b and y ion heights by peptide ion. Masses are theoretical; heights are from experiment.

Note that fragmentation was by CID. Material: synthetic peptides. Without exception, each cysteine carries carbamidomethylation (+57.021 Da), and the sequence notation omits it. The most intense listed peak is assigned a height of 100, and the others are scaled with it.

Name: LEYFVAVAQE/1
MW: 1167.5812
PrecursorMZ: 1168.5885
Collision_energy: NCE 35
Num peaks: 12
406.197 2 b3
446.225 1 y4
517.262 6 y5
553.266 1 b4
616.330 5 y6
652.334 6 b5
723.371 41 b6
763.398 4 y7
822.440 100 b7
893.477 74 b8
926.462 6 y8
1021.535 55 b9

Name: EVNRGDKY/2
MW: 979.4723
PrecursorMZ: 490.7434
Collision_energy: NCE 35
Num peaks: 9
182.081 3 y1
310.176 4 y2
376.688 1 y6²⁺
400.206 7 b7²⁺
426.222 4 y7²⁺
482.225 100 y4
671.311 7 b6
752.369 3 y6
799.406 5 b7

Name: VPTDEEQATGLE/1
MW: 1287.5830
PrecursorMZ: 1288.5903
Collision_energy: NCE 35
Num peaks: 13
413.203 2 b4
542.246 2 b5
618.309 4 y6
671.288 8 b6
747.352 3 y7
799.347 26 b7
870.384 28 b8
876.395 2 y8
971.432 17 b9
1028.453 17 b10
1092.469 2 y10
1141.537 100 b11
1189.522 7 y11

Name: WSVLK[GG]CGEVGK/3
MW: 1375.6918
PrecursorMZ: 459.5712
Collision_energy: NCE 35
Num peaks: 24
147.113 2 y1
204.134 15 y2
245.137 3 y5²⁺
274.119 12 b2
303.203 19 y3
325.152 29 y6²⁺
364.708 12 b5²⁺
373.187 12 b3
432.245 10 y4
444.723 18 b6²⁺
446.221 92 y7²⁺
473.234 2 b7²⁺
486.271 19 b4
489.267 64 y5
502.763 40 y8²⁺
537.755 4 b8²⁺
552.298 100 y9²⁺
587.290 5 b9²⁺
595.814 53 y10²⁺
615.800 15 b10²⁺
649.297 67 y6
728.409 8 b5
888.440 1 b6
891.435 3 y7

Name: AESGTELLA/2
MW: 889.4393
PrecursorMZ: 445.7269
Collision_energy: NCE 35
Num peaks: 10
201.087 25 b2
203.139 35 y2
288.119 15 b3
316.223 35 y3
345.140 30 b4
546.313 5 y5
575.231 45 b6
688.315 85 b7
690.367 20 y7
801.399 100 b8

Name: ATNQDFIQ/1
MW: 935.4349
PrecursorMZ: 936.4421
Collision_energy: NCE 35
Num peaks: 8
407.229 2 y3
415.194 5 b4
522.256 2 y4
530.221 13 b5
650.314 4 y5
677.289 31 b6
764.357 8 y6
790.373 100 b7

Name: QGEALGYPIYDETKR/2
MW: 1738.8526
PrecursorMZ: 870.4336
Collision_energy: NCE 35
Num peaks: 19
511.269 6 y8²⁺
533.304 15 y4
592.801 3 y9²⁺
621.312 6 y10²⁺
648.331 6 y5
677.854 6 y11²⁺
713.372 9 y12²⁺
719.336 12 b7
777.894 9 y13²⁺
783.378 6 b14²⁺
806.404 27 y14²⁺
811.394 12 y6
816.389 70 b8
924.479 3 y7
1021.531 100 y8
1184.595 15 y9
1241.616 42 y10
1354.700 6 y11
1425.737 3 y12

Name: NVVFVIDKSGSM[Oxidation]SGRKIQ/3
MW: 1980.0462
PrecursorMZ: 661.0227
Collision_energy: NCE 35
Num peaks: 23
214.119 5 b2
313.187 10 b3
460.255 4 b4
461.742 2 y8²⁺
490.253 2 y9²⁺
533.769 5 y10²⁺
544.357 1 y4
559.324 3 b5
573.811 2 b11²⁺
597.817 27 y11²⁺
601.378 1 y5
647.329 1 b12²⁺
672.408 2 b6
688.410 2 y6
711.872 25 y13²⁺
761.406 34 y14²⁺
787.435 3 b7
797.406 1 b15²⁺
835.445 100 y7
861.454 8 b16²⁺
884.475 94 y16²⁺
917.996 13 b17²⁺
934.009 1 y17²⁺

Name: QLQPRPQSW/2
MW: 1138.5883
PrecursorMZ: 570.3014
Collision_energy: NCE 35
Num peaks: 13
205.097 6 y1
242.150 8 b2
292.129 17 y2
370.208 19 b3
385.701 6 y6²⁺
449.730 8 y7²⁺
468.257 8 b8²⁺
517.241 19 y4
623.362 6 b5
673.342 3 y5
770.394 100 y6
848.474 3 b7
898.453 22 y7

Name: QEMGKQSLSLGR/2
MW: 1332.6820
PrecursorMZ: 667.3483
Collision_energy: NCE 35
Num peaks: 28
232.140 8 y2
258.108 5 b2
345.224 9 y3
389.149 12 b3
395.182 2 b7²⁺
432.257 42 y4
444.767 22 y8²⁺
446.170 2 b4
473.277 14 y9²⁺
495.240 2 b9²⁺
538.798 100 y10²⁺
545.341 28 y5
551.782 8 b10²⁺
574.265 19 b5
580.292 6 b11²⁺
603.319 9 y11²⁺
632.373 93 y6
702.324 7 b6
760.431 92 y7
789.356 8 b7
888.526 13 y8
902.440 16 b8
945.548 32 y9
989.472 6 b9
1076.588 48 y10
1102.556 2 b10
1159.578 3 b11
1205.631 10 y11

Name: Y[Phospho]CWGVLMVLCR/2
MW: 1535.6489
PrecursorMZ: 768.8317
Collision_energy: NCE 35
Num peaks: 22
335.150 13 y2
339.675 1 y5²⁺
396.217 3 y6²⁺
404.068 7 b2
448.234 36 y3
474.262 3 y8²⁺
547.302 28 y4
567.302 4 y9²⁺
590.147 11 b3
647.168 19 b4
678.343 37 y5
746.237 100 b5
791.427 76 y6
859.321 22 b6
890.495 15 y7
947.516 33 y8
990.361 28 b7
1089.430 40 b8
1133.596 22 y9
1202.514 12 b9
1293.626 18 y10
1362.544 10 b10

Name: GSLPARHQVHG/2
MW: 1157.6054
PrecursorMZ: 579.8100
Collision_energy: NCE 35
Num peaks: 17
213.098 26 y2
312.167 8 y3
355.198 1 b4
360.201 3 b7²⁺
424.230 8 b8²⁺
440.225 5 y4
451.241 68 y8²⁺
473.764 13 b9²⁺
507.783 15 y9²⁺
542.294 100 b10²⁺
551.299 5 y10²⁺
719.395 9 b7
733.385 7 y6
804.422 3 y7
847.453 18 b8
901.475 19 y8
946.522 67 b9